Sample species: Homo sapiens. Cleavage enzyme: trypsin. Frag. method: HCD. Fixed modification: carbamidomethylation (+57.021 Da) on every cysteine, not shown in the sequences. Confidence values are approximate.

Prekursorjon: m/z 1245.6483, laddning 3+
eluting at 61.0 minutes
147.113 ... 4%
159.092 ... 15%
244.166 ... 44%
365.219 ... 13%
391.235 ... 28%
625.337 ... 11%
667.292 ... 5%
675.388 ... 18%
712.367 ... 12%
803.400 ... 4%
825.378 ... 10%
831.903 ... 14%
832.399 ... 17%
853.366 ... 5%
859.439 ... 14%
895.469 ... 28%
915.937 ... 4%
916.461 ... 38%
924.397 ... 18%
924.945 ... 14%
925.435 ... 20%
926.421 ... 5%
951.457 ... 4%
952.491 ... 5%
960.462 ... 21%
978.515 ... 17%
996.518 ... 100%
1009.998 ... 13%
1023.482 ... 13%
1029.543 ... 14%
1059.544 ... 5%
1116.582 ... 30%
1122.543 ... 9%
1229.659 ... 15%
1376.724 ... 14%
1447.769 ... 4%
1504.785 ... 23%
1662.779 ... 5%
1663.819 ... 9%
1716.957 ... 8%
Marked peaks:
  147.113 y1 +K
  244.166 y2 +P
  391.235 y3 +F
  625.337 y5 +YA
  712.367 y6 +S
  859.439 y7 +F
  916.461 y8 +G
  1029.543 y9 +I
  1116.582 y10 +S
  1229.659 y11 +I
  1376.724 y12 +F
  1447.769 y13 +A
  1504.785 y14 +G
  1716.957 y16 +VI
  365.219 b4
  675.388 b8
  895.469 b10 +GY
  996.518 b11 +T
  978.515 b11-H2O
  159.092 imm. W
Rank 1: PPAVGGPVGYTPPDGGWGWAVVIGAFISIGFSYAFPK (confidence 99%)
Modifications: none; Calculated mass: 3733.8973 Da; Error: +6.9 ppm; Explained intensity: 69%; Bond coverage: 18 of 36; Source protein: Monocarboxylate transporter 1 (SLC16A1, P53985); Location: 2-38; Neutral mass: 3733.923 Da; Residues whose order the peaks leave open: P1-V4, G5-V8, G9-Y10, P12-V21, V22-I23, Y33-A34